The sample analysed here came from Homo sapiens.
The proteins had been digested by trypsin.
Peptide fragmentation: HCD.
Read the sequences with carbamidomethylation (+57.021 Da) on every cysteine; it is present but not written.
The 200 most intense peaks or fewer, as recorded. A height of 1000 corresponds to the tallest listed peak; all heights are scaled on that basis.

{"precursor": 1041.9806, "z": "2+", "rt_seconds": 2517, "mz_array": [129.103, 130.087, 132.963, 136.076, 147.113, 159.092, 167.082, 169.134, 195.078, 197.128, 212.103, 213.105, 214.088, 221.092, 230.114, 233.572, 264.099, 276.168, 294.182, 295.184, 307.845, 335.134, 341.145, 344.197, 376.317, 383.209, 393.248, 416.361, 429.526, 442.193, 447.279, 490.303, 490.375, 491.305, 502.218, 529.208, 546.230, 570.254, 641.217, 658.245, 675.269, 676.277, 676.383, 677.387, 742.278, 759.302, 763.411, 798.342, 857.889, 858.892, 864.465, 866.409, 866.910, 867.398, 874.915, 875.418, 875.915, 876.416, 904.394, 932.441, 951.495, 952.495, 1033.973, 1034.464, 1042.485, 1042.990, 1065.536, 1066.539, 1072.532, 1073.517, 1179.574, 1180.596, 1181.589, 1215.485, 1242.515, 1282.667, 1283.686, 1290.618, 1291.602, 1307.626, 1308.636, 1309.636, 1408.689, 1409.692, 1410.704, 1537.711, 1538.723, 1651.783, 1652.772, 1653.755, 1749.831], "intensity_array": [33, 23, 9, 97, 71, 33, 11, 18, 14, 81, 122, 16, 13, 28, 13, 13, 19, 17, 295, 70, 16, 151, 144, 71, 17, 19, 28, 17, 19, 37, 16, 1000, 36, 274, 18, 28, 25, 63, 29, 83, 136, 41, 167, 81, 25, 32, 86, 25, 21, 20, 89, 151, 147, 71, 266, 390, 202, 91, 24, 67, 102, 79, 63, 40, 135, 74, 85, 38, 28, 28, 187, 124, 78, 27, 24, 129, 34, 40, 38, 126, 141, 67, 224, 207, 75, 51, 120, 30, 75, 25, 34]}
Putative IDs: {"YGNPNETQNNSTSWPVFK": 0.99}
Molecular formula: C92H131N25O31; Mass error: +1.1 ppm; Matched intensity: 79%; Observed mass: 2081.947 Da; Order taken from the database: Y1-G2
Assigned peaks:
129.103,y1-H2O
130.087,y1-NH3
136.076,immonium Y
147.113,y1
159.092,immonium W
169.134,internal PV-CO
197.128,internal PV
212.103,internal NP
213.105,internal NP isotope
221.092,b2
230.114,internal TQ
294.182,y2
295.184,y2 isotope
335.134,b3
341.145,internal PNE
344.197,internal PVF
383.209,internal WPV
393.248,y3
442.193,internal PNET
490.303,y4
491.305,y4 isotope
529.208,b5-NH3
546.230,b5
570.254,internal PNETQ
658.245,b6-NH3
675.269,b6
676.277,b6 isotope
676.383,y5
677.387,y5 isotope
759.302,b7-NH3
763.411,y6
864.465,y7
866.409,y15-NH3(2+)
866.910,y15-NH3(2+) isotope
874.915,y15(2+)
875.418,y15(2+) isotope
875.915,y15(2+) 2nd isotope
876.416,y15(2+) 3rd isotope
951.495,y8
952.495,y8 isotope
1065.536,y9
1066.539,y9 isotope
1179.574,y10
1290.618,y11-NH3
1307.626,y11
1308.636,y11 isotope
1309.636,y11 2nd isotope
1408.689,y12
1409.692,y12 isotope
1410.704,y12 2nd isotope
1537.711,y13
1651.783,y14